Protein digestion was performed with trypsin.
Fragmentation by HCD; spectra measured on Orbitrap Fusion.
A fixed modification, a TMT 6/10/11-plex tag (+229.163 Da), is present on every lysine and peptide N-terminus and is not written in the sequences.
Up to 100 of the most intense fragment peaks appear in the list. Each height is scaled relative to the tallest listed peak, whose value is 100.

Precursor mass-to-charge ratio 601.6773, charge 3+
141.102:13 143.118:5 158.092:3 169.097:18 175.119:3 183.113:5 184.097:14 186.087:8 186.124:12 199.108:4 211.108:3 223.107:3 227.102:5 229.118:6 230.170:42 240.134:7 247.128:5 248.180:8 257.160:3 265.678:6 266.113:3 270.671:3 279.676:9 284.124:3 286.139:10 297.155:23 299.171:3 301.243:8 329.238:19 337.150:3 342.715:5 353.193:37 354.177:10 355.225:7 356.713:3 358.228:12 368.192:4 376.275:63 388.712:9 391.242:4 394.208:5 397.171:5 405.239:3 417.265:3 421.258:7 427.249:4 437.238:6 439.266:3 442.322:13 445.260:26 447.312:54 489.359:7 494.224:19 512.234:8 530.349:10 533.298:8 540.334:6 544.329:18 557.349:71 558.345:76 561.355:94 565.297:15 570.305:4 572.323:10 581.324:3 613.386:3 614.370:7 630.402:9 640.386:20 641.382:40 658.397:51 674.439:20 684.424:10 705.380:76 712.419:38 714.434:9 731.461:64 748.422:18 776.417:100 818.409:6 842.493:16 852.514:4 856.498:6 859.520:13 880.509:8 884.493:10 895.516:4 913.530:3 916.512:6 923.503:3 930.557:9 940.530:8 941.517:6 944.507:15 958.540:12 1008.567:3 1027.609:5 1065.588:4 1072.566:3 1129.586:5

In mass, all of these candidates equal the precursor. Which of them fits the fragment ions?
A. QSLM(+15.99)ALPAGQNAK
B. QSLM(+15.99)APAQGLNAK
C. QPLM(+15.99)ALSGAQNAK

QSLM(+15.99)APAQGLNAK, listed as B. For the b and y ions, the match counts are 9 for A, 16 for B and 4 for C.

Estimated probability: 0.99
Assigned peaks:
mz,ion
141.10,AP-28 internal
158.09,QG-28 internal
169.10,AP internal
186.09,QG internal
230.17,tag ion
240.13,APA internal
297.16,PAQ internal
299.17,QGL internal
354.18,PAQG internal
358.23,b1
368.19,APAQ internal
376.28,y1
417.27,a2
427.25,b2-18
445.26,b2
447.31,y2
530.35,a3
540.33,b3-18
544.33,y3-17
558.35,b3
561.36,y3
641.38,b4-64
674.44,y4
705.38,b4
712.42,b5-64
714.43,y5-17
731.46,y5
748.42,a5
776.42,b5
842.49,y6-17
859.52,y6
880.51,b7-64
913.53,y7-17
916.51,a7
930.56,y7
944.51,b7
1008.57,b8-64
1027.61,y8
1065.59,b9-64
1072.57,b8
1129.59,b9